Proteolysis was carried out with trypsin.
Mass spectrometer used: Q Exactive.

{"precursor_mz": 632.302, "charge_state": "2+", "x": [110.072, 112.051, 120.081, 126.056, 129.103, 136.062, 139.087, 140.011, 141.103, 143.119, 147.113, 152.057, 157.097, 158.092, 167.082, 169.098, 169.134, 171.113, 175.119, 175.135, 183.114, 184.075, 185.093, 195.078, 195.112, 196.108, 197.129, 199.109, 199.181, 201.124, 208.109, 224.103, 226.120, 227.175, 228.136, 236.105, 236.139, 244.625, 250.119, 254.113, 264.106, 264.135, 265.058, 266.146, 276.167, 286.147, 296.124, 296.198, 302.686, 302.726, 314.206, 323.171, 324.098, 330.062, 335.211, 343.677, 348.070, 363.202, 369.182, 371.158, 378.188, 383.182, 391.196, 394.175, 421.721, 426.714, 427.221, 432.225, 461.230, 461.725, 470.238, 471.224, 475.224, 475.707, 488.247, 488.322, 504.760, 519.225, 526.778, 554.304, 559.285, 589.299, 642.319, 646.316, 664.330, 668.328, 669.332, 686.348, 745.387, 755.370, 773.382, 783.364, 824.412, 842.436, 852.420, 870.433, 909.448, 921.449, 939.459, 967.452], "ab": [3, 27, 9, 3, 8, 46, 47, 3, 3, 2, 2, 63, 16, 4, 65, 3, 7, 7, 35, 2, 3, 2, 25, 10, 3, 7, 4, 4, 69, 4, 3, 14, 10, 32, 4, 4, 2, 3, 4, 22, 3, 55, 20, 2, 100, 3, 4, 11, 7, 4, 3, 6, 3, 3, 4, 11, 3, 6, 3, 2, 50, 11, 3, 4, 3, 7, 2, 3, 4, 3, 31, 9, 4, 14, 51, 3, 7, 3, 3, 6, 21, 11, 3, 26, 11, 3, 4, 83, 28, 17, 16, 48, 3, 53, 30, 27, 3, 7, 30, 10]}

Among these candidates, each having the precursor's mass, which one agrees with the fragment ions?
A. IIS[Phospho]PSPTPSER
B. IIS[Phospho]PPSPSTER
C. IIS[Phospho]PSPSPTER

Candidate A. Ion types: b and y; matched: 11 for A, 7 for B and 9 for C.

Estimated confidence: good
Runners-up: IISPS[Phospho]PTPSER (speculative)
Fragment matches for the first candidate: 158.092 y1-NH3, 175.119 y1, 199.181 a2, 227.175 b2, 286.147 y2-H2O, 296.198 b3-H3PO4, 343.677 y6²⁺, 378.188 y7-H2O²⁺, 391.196 y3, 394.175 b3, 426.714 y8-H2O²⁺, 470.238 y4-H2O, 471.224 y4-NH3, 488.247 y4, 519.225 y9²⁺, 526.778 y10-H3PO4²⁺, 589.299 y5, 686.348 y6, 755.370 y7-H2O, 773.382 y7, 852.420 y8-H2O, 870.433 y8, 939.459 y9-H3PO4